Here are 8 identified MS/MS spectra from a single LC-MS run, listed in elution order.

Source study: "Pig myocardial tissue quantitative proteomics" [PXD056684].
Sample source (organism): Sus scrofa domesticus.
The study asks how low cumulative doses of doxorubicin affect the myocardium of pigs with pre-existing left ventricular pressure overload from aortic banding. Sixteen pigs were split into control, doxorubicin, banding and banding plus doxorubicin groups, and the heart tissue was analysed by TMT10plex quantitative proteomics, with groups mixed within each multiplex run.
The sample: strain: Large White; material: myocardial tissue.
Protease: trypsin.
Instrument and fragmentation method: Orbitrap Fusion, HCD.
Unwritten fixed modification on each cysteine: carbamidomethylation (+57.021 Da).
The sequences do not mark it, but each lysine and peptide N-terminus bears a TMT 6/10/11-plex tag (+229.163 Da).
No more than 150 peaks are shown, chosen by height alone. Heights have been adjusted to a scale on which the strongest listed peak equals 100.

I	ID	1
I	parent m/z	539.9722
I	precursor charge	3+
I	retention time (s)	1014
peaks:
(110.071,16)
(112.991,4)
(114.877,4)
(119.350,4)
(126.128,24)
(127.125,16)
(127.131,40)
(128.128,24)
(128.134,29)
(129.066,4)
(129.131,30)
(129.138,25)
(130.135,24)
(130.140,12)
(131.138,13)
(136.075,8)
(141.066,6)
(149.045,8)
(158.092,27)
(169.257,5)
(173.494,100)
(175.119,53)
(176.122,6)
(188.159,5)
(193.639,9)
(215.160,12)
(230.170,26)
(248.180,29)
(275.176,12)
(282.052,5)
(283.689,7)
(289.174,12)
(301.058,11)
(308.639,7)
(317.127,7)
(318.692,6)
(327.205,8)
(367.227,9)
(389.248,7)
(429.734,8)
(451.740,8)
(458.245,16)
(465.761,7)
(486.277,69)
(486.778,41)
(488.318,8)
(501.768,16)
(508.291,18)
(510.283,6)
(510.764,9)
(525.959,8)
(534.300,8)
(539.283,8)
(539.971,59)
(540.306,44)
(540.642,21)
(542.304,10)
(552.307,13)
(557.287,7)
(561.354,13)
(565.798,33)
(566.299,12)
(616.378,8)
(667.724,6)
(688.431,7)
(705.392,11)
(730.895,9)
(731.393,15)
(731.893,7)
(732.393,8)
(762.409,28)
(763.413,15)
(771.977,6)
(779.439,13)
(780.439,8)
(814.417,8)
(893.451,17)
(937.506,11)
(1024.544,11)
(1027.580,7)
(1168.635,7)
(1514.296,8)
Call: RAHSGTYQVTLR
Posterior probability: 99%
Could also be: -
Theoretical neutral mass: 1616.8950 Da
Precursor error: -0.1 ppm
Neutral mass: 1616.895 Da
Fragment assignments:
imm(H): 110.071
tag reporter: 126.128
tag reporter: 127.125
tag reporter: 127.131
tag reporter: 128.128
tag reporter: 128.134
tag reporter: 129.131
tag reporter: 129.138
tag reporter: 130.135
tag reporter: 130.140
tag reporter: 131.138
imm(Y): 136.075
y1-NH3: 158.092
y1: 175.119
y1 iso1: 176.122
b1 2+: 193.639
cleaved tag: 230.170
b3-NH3 2+: 289.174
y3: 389.248
y4: 488.318
b7 2+: 501.768
prec-NH3 3+: 534.300
prec 3+: 539.971
prec 3+ iso1: 540.306
prec 3+ iso2: 540.642
b8-NH3 2+: 557.287
b8 2+: 565.798
b8 2+ iso1: 566.299
y5: 616.378
y6-NH3: 762.409
y6-NH3 iso1: 763.413
y6: 779.439
y6 iso1: 780.439
y8: 937.506
y9: 1024.544

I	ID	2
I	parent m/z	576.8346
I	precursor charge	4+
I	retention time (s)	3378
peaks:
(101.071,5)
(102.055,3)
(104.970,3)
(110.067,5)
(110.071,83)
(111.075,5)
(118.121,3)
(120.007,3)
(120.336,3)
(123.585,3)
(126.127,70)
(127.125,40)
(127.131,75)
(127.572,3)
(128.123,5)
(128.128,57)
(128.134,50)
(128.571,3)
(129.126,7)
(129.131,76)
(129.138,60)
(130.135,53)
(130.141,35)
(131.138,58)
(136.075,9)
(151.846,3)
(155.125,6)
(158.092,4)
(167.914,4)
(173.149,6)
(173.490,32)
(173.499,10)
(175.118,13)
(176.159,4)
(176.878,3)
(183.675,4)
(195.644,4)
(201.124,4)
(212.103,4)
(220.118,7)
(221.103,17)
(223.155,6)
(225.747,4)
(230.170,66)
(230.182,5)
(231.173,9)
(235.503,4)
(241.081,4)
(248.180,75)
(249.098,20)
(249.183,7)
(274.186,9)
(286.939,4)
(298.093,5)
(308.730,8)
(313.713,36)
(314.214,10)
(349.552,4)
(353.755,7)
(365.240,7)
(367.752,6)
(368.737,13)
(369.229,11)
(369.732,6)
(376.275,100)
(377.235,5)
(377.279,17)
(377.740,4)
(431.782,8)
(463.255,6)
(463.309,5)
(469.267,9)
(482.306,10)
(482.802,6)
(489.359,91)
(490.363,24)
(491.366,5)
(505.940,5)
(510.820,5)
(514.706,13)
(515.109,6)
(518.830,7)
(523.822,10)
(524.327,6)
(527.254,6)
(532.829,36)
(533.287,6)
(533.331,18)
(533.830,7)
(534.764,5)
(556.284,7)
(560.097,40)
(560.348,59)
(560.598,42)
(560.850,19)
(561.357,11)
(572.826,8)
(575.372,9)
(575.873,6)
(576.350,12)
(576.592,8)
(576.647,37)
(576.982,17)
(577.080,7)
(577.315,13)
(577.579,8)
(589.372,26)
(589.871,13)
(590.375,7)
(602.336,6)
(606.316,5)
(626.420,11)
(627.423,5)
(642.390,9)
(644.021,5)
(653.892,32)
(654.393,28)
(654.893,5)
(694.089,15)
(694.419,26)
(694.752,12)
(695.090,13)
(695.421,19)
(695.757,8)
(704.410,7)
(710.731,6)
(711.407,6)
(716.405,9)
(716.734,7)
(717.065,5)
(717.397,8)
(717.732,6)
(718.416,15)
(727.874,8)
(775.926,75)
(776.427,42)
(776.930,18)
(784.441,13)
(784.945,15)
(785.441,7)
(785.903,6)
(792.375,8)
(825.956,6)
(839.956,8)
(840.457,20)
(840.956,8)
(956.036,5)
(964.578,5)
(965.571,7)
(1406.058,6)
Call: FKQTTIEEDQHIK
Posterior probability: 99%
Could also be: -
Theoretical neutral mass: 2303.3094 Da
Precursor error: -0.0 ppm
Neutral mass: 2303.309 Da
Fragment assignments:
imm(Q): 101.071
imm(E): 102.055
imm(H): 110.071
imm(H) iso1: 111.075
tag reporter: 126.127
tag reporter: 127.125
tag reporter: 127.131
tag reporter: 128.123
tag reporter: 128.128
tag reporter: 128.134
tag reporter: 129.126
tag reporter: 129.131
tag reporter: 129.138
tag reporter: 130.135
tag reporter: 130.141
tag reporter: 131.138
cleaved tag: 230.170
cleaved tag iso1: 231.173
y3 2+: 313.713
y3 2+ iso1: 314.214
b2 2+: 367.752
y4-NH3 2+: 369.229
y4-NH3 2+ iso1: 369.732
y1: 376.275
b1: 377.235
y1 iso1: 377.279
b3 2+: 431.782
b4 2+: 482.306
y2: 489.359
y2 iso1: 490.363
y2 iso2: 491.366
b5-H2O 2+: 523.822
b5-H2O 2+ iso1: 524.327
b5 2+: 532.829
b5 2+ iso1: 533.331
b5 2+ iso2: 533.830
b6 2+: 589.372
b6 2+ iso1: 589.871
b6 2+ iso2: 590.375
y3: 626.420
y3 iso1: 627.423
b7 2+: 653.892
b7 2+ iso1: 654.393
b7 2+ iso2: 654.893
b8 2+: 718.416
b9 2+: 775.926
b9 2+ iso1: 776.427
b9 2+ iso2: 776.930
b10 2+: 839.956

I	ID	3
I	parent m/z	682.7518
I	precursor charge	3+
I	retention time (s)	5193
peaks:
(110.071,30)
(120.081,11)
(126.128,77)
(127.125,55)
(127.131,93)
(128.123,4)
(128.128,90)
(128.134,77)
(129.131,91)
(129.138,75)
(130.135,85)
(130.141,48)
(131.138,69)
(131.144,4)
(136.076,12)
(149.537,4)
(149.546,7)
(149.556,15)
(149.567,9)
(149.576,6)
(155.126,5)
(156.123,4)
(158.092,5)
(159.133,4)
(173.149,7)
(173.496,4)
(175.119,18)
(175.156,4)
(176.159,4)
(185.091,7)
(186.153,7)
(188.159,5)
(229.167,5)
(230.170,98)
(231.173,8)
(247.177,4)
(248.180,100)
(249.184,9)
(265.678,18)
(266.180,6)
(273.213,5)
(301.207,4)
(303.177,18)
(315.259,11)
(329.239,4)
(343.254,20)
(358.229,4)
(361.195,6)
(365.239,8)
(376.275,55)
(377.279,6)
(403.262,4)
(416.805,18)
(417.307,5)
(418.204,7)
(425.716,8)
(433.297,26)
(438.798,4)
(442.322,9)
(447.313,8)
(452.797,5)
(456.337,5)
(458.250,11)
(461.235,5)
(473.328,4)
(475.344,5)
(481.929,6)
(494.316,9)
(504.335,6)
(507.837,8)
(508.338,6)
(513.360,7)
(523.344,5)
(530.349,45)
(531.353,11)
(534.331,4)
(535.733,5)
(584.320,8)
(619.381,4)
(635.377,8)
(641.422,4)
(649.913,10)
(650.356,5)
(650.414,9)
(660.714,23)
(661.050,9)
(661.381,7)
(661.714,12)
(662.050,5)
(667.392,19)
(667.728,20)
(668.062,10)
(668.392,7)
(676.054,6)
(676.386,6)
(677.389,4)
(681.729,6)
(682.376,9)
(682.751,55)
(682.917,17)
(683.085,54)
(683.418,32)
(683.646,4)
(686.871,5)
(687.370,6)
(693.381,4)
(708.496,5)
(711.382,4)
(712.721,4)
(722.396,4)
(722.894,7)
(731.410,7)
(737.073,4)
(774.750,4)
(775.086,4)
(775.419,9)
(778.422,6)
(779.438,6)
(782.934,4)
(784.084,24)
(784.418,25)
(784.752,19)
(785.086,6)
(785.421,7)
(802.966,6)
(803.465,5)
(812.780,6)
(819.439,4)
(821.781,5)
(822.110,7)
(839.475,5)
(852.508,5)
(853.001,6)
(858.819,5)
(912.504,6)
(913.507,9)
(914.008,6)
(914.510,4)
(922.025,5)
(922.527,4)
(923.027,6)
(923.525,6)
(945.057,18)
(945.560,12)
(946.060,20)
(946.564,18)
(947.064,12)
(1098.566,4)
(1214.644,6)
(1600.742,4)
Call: LVAQSIEEDKVK
Posterior probability: 90%
Could also be: -
Theoretical neutral mass: 2045.2341 Da
Precursor error: -0.3 ppm
Neutral mass: 2045.234 Da
Fragment assignments:
tag reporter: 126.128
tag reporter: 127.125
tag reporter: 127.131
tag reporter: 128.123
tag reporter: 128.128
tag reporter: 128.134
tag reporter: 129.131
tag reporter: 129.138
tag reporter: 130.135
tag reporter: 130.141
tag reporter: 131.138
tag reporter: 131.144
cleaved tag: 230.170
cleaved tag iso1: 231.173
a1: 315.259
b1: 343.254
y1: 376.275
y1 iso1: 377.279
y3 2+: 416.805
y3 2+ iso1: 417.307
b2: 442.322
y2: 475.344
b3: 513.360
b4: 641.422
prec 3+: 682.751
prec 3+ iso1: 683.085
prec 3+ iso2: 683.418
y10 2+: 802.966
y10 2+ iso1: 803.465
y11 2+: 852.508
b9: 1214.644

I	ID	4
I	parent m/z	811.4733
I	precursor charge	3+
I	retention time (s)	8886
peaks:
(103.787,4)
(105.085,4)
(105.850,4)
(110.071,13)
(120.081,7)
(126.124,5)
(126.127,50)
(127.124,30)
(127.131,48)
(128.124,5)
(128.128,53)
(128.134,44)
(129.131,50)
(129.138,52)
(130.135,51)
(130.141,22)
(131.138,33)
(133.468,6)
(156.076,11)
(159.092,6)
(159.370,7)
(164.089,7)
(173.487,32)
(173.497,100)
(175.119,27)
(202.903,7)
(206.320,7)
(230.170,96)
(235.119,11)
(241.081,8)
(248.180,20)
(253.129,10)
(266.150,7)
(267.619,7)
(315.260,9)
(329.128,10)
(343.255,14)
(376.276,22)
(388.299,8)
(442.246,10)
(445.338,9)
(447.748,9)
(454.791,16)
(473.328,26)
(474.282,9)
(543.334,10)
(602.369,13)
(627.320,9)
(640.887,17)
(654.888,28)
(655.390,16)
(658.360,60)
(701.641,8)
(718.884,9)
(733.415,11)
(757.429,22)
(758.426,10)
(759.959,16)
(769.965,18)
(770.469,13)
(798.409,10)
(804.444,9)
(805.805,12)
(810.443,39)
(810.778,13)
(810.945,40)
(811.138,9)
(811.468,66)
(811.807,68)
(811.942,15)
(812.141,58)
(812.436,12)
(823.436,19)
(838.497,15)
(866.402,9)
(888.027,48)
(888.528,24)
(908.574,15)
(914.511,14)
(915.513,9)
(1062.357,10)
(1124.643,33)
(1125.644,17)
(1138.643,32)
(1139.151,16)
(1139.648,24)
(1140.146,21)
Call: LEADVHGKPLPTIEWLR
Posterior probability: 99%
Could also be: -
Theoretical neutral mass: 2431.3993 Da
Precursor error: -0.5 ppm
Neutral mass: 2431.398 Da
Fragment assignments:
imm(H): 110.071
tag reporter: 126.124
tag reporter: 126.127
tag reporter: 127.124
tag reporter: 127.131
tag reporter: 128.124
tag reporter: 128.128
tag reporter: 128.134
tag reporter: 129.131
tag reporter: 129.138
tag reporter: 130.135
tag reporter: 130.141
tag reporter: 131.138
imm(W): 159.092
y1: 175.119
cleaved tag: 230.170
a1: 315.260
b1: 343.255
b6 2+: 447.748
y3: 474.282
b3: 543.334
b8 2+: 654.888
b8 2+ iso1: 655.390
b4: 658.360
b5: 757.429
b5 iso1: 758.426
b10 2+: 759.959
y11 2+: 769.965
y11 2+ iso1: 770.469
prec-NH3 3+: 805.805
prec 3+: 811.468
prec 3+ iso1: 811.807
prec 3+ iso2: 812.141
y12 2+: 838.497
y13 2+: 888.027
y13 2+ iso1: 888.528
y7: 914.511
y7 iso1: 915.513
y9: 1124.643
y9 iso1: 1125.644

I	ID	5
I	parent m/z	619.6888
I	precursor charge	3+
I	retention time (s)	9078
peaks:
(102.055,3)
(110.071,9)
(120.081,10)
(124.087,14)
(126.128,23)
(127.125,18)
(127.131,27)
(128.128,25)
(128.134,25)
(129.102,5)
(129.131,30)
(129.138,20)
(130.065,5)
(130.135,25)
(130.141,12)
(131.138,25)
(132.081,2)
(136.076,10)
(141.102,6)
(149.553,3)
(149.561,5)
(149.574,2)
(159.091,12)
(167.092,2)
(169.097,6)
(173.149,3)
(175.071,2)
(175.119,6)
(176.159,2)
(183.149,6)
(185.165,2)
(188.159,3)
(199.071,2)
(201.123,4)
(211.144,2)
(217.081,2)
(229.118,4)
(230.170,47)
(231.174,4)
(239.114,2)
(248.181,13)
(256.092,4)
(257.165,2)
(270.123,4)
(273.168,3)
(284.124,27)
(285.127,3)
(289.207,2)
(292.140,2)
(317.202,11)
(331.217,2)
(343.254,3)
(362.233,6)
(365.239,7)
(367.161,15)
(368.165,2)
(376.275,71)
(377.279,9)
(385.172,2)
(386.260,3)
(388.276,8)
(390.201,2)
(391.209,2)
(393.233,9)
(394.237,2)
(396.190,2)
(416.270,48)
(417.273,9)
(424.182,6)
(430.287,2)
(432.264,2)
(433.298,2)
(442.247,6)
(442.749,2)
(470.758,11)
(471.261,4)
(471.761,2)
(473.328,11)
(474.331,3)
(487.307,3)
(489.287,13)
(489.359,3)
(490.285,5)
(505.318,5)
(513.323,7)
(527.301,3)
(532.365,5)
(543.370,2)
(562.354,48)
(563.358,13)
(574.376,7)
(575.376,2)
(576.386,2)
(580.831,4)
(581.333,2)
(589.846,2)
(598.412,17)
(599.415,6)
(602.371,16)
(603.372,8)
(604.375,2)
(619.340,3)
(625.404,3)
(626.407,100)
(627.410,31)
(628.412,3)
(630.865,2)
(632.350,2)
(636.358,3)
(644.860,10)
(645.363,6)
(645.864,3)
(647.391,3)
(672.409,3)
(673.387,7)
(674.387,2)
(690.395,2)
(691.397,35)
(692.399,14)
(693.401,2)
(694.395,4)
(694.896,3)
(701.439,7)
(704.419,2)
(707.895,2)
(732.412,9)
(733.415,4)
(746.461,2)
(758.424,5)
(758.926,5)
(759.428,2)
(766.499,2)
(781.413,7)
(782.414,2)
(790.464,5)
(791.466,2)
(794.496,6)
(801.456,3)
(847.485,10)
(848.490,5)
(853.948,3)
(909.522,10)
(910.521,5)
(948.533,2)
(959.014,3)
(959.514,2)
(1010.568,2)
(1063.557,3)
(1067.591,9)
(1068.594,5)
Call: SVPLPADTGVEWK
Posterior probability: 99%
Could also be: -
Theoretical neutral mass: 1856.0449 Da
Precursor error: -0.2 ppm
Neutral mass: 1856.045 Da
Fragment assignments:
imm(E): 102.055
tag reporter: 126.128
tag reporter: 127.125
tag reporter: 127.131
tag reporter: 128.128
tag reporter: 128.134
tag reporter: 129.131
tag reporter: 129.138
tag reporter: 130.135
tag reporter: 130.141
tag reporter: 131.138
PA-CO internal: 141.102
imm(W): 159.091
PA internal: 169.097
PL-CO internal: 183.149
DT-H2O internal: 199.071
VE-CO internal: 201.123
PL internal: 211.144
DT internal: 217.081
VE internal: 229.118
cleaved tag: 230.170
cleaved tag iso1: 231.174
y2-NH3 2+: 273.168
PAD internal: 284.124
PAD internal iso1: 285.127
a1: 289.207
b1: 317.202
y1: 376.275
y1 iso1: 377.279
PADT internal: 385.172
a2: 388.276
b2: 416.270
b2 iso1: 417.273
b3: 513.323
y2: 562.354
y2 iso1: 563.358
a4: 598.412
a4 iso1: 599.415
b4: 626.407
b4 iso1: 627.410
b4 iso2: 628.412
y3-H2O: 673.387
y3-H2O iso1: 674.387
y3: 691.397
y3 iso1: 692.399
y3 iso2: 693.401
a6: 766.499
y4: 790.464
y4 iso1: 791.466
b6: 794.496
y5: 847.485
y5 iso1: 848.490
b7: 909.522
b7 iso1: 910.521
y6: 948.533
b8: 1010.568
y7: 1063.557
b9: 1067.591
b9 iso1: 1068.594

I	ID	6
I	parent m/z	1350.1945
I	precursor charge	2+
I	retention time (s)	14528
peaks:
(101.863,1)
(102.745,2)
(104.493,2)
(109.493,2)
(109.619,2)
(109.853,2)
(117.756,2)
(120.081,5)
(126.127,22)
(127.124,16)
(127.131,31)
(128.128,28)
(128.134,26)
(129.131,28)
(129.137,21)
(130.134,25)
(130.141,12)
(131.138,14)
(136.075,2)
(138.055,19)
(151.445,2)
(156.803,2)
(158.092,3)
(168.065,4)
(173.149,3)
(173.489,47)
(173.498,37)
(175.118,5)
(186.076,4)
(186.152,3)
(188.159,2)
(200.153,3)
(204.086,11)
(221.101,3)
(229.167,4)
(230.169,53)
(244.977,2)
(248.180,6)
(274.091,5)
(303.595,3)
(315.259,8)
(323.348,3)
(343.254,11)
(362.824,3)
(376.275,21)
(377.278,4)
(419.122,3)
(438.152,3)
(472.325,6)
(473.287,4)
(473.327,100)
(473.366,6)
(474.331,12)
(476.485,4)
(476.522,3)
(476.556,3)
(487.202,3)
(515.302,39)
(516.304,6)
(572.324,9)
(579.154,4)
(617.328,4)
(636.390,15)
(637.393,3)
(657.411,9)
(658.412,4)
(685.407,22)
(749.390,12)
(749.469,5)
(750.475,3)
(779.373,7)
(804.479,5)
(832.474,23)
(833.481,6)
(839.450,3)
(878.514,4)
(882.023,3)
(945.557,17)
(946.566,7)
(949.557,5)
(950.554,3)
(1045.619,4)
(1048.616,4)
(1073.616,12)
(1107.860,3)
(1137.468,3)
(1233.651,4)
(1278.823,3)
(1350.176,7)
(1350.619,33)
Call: LGDGLFLQCCEEVAELYPK
Posterior probability: 99%
Could also be: -
Theoretical neutral mass: 2698.3752 Da
Precursor error: -0.3 ppm
Neutral mass: 2698.374 Da
Fragment assignments:
imm(F): 120.081
tag reporter: 126.127
tag reporter: 127.124
tag reporter: 127.131
tag reporter: 128.128
tag reporter: 128.134
tag reporter: 129.131
tag reporter: 129.137
tag reporter: 130.134
tag reporter: 130.141
tag reporter: 131.138
imm(Y): 136.075
cleaved tag: 230.169
a1: 315.259
b1: 343.254
y1: 376.275
y1 iso1: 377.278
CEE internal: 419.122
y2: 473.327
y2 iso1: 474.331
b3: 515.302
b3 iso1: 516.304
b4: 572.324
CCEE internal: 579.154
y3: 636.390
y3 iso1: 637.393
a5: 657.411
a5 iso1: 658.412
b5: 685.407
y4: 749.469
y4 iso1: 750.475
a6: 804.479
b6: 832.474
b6 iso1: 833.481
y5: 878.514
b7: 945.557
b7 iso1: 946.566
y6: 949.557
y6 iso1: 950.554
a8: 1045.619
y7: 1048.616
b8: 1073.616
b9: 1233.651

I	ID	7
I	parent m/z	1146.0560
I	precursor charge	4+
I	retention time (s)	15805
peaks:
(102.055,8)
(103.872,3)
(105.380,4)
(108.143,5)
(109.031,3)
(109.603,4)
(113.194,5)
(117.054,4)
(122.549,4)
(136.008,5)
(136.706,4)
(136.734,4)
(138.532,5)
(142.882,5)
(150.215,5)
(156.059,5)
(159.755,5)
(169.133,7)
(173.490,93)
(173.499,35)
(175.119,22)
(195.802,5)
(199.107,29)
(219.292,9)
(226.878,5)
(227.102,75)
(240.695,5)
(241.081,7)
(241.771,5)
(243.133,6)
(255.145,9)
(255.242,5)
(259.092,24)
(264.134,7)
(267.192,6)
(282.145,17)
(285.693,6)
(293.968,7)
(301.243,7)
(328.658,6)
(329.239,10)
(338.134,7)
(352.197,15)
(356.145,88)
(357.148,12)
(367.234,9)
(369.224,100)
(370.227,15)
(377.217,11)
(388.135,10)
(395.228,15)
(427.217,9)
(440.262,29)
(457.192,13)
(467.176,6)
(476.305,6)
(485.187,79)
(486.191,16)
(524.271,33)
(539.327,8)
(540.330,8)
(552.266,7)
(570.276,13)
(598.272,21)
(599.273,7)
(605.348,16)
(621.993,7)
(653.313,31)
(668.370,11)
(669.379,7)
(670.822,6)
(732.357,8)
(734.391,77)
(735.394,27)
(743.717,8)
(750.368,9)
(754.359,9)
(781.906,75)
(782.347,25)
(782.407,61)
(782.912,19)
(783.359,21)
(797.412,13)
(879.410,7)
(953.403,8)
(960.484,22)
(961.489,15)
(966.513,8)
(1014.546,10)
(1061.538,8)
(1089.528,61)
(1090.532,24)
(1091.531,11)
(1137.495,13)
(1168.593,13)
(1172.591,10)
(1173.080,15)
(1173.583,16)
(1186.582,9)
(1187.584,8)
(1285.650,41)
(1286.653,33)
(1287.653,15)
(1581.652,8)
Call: VFEEPEEPVPEEEIPEEPPSIEEEPPSIEEIEEVAPPR
Posterior probability: 90%
Could also be: -
Theoretical neutral mass: 4580.1948 Da
Precursor error: +0.0 ppm
Taxon: Sus scrofa
Neutral mass: 4580.195 Da
Fragment assignments:
imm(E): 102.055
y1: 175.119
y2-NH3: 255.145
PPS-H2O internal: 264.134
PPS internal: 282.145
a1: 301.243
b1: 329.239
EEP-H2O internal: 338.134
y3-NH3: 352.197
EEP internal: 356.145
EEP internal iso1: 357.148
y3: 369.224
y3 iso1: 370.227
EEE internal: 388.135
PPSI internal: 395.228
PSIE internal: 427.217
y4: 440.262
b2: 476.305
EEPE internal: 485.187
EEPE internal iso1: 486.191
PPSIE internal: 524.271
y5: 539.327
PEEPV internal: 552.266
PEEEI internal: 598.272
PEEEI internal iso1: 599.273
b3: 605.348
PPSIEE internal: 653.313
y6: 668.370
y6 iso1: 669.379
b4: 734.391
b4 iso1: 735.394
y14 2+: 781.906
y14 2+ iso1: 782.407
y14 2+ iso2: 782.912
y7: 797.412
b6: 960.484
b6 iso1: 961.489
a7: 1061.538
b7: 1089.528
b7 iso1: 1090.532
b7 iso2: 1091.531
y10: 1168.593
y21 2+: 1172.591
b8: 1186.582
b8 iso1: 1187.584
b9: 1285.650
b9 iso1: 1286.653
b9 iso2: 1287.653

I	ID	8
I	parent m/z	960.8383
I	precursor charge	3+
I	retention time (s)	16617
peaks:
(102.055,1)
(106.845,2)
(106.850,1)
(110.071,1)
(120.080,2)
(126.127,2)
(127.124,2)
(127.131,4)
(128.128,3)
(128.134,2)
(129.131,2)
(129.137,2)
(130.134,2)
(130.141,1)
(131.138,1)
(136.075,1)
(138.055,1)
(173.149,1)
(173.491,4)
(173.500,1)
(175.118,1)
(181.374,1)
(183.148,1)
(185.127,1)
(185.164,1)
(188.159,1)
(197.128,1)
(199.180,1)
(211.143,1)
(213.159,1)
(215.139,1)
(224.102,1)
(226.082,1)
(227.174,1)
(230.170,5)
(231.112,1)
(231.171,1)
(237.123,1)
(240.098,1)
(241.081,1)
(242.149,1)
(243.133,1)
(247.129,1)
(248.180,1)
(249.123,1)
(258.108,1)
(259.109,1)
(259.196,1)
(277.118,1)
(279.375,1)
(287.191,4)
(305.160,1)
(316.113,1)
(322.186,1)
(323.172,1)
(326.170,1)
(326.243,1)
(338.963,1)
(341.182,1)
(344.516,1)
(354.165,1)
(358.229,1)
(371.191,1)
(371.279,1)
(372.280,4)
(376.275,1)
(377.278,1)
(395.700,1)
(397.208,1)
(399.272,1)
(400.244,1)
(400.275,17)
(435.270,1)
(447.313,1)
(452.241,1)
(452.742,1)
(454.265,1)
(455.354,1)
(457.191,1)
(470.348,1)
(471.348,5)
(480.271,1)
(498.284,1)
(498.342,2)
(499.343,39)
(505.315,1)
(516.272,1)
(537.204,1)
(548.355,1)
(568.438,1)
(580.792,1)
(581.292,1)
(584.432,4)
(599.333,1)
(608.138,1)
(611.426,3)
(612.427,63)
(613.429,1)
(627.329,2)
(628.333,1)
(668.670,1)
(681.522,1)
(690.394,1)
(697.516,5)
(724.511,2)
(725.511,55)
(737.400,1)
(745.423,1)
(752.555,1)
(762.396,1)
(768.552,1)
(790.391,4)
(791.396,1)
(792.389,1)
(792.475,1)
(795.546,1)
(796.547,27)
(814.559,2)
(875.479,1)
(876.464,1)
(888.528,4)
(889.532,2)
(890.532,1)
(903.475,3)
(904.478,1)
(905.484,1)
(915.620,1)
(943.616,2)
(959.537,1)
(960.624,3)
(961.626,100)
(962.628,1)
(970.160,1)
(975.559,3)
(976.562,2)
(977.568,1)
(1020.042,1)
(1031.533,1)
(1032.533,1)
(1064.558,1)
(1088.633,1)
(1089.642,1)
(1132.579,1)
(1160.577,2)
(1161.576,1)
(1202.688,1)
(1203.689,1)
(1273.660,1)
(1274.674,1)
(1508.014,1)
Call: GPNEYIQEIEFENLSPGSVIIFR
Posterior probability: 90%
Could also be: -
Theoretical neutral mass: 2879.4908 Da
Precursor error: +0.8 ppm
Neutral mass: 2879.493 Da
Fragment assignments:
imm(E): 102.055
imm(F): 120.080
tag reporter: 126.127
tag reporter: 127.124
tag reporter: 127.131
tag reporter: 128.128
tag reporter: 128.134
tag reporter: 129.131
tag reporter: 129.137
tag reporter: 130.134
tag reporter: 130.141
tag reporter: 131.138
imm(Y): 136.075
y1: 175.118
cleaved tag: 230.170
cleaved tag iso1: 231.171
a1: 259.196
b1: 287.191
y2-NH3: 305.160
y2: 322.186
y3: 435.270
b3-H2O: 480.271
b3: 498.284
y4: 548.355
a4: 599.333
b4: 627.329
b4 iso1: 628.333
a5: 762.396
b5: 790.391
b5 iso1: 791.396
a6: 875.479
y8: 888.528
y8 iso1: 889.532
y8 iso2: 890.532
b6: 903.475
b6 iso1: 904.478
b6 iso2: 905.484
y9: 975.559
y9 iso1: 976.562
y9 iso2: 977.568
b7: 1031.533
b7 iso1: 1032.533
a8: 1132.579
b8: 1160.577
b8 iso1: 1161.576
y11: 1202.688
y11 iso1: 1203.689
b9: 1273.660
b9 iso1: 1274.674